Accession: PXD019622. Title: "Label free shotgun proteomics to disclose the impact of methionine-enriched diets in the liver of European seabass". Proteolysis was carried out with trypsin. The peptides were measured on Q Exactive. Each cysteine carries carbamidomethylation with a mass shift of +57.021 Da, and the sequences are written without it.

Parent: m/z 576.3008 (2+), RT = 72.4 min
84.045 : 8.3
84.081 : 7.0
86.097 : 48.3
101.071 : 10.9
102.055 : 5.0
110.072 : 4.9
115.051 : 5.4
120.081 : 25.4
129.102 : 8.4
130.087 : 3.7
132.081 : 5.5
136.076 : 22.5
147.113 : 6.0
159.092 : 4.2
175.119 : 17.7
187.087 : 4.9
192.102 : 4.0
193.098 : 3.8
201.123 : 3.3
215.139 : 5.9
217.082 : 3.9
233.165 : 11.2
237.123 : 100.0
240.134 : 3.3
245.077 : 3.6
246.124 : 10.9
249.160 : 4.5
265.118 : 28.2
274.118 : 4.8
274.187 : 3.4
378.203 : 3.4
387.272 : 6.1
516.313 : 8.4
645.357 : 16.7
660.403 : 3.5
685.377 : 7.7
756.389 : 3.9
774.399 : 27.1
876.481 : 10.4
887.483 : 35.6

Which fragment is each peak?
175.12 -> y1; 274.19 -> y2; 387.27 -> y3; 516.31 -> y4; 645.36 -> y5; 774.40 -> y6; 887.48 -> y7; 265.12 -> b2; 378.20 -> b3; 756.39 -> y6-H2O; 237.12 -> a2; 84.05 -> E-H2O immonium; 86.10 -> L/I immonium; 102.06 -> E immonium; 136.08 -> Y immonium

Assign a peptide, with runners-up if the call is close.
* TYLEEELVR (0.99)

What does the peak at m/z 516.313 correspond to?
The peak at m/z 516.313 is y4: the last 4 residues (ELVR), charge 1+.

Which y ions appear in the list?
y1, y2, y3, y4, y5, y6 and y7.

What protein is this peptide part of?
Kinase (itpka, A0A8P4GF08), residues 239 to 247.

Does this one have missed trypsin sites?
No missed cleavages.